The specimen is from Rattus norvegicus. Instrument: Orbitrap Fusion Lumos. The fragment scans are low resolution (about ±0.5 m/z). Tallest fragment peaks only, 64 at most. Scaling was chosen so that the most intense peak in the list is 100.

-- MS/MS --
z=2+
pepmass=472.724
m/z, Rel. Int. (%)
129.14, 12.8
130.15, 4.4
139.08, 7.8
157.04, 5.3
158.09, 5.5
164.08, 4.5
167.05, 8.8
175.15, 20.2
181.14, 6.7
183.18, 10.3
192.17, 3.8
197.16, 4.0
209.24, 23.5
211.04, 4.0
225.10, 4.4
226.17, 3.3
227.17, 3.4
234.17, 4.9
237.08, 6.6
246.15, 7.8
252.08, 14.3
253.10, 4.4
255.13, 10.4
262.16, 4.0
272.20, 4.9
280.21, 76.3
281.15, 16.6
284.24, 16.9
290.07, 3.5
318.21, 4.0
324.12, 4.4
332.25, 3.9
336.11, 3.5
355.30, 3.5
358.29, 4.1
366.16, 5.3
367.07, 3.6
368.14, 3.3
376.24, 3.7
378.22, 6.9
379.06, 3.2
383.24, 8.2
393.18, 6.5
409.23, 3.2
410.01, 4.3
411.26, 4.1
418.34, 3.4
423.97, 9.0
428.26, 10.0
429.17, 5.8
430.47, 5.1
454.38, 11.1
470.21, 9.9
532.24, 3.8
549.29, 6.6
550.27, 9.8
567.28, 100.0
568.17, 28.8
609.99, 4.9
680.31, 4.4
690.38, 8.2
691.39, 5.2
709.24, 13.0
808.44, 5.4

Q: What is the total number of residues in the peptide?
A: It has 8 residues.

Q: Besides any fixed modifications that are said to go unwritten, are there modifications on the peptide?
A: Yes. The peptide carries the following: phosphorylation on S1.

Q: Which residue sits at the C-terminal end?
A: Residue: arginine (R).

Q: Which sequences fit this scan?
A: S(ph)PLPSHAR
Estimated confidence: very high

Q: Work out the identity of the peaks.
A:
175.15,y1+
246.15,y2+
383.24,y3+
470.21,y4+
567.28,y5+
284.24,y5++
680.31,y6+
378.22,b3+
158.09,y1-NH3+
366.16,y3-NH3+
549.29,y5-H2O+
550.27,y5-NH3+
167.05,b2-H3PO4+
280.21,b3-H3PO4+
237.08,a2+
423.97,prec-H3PO4++
568.17,y5+ isotope

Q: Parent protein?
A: Myelin basic protein (Mbp, P02688), residues 68 to 75.

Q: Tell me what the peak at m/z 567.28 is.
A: m/z 567.28 is identified as y5+, representing the last 5 residues (PSHAR), charge 1+.

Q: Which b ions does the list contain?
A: b3.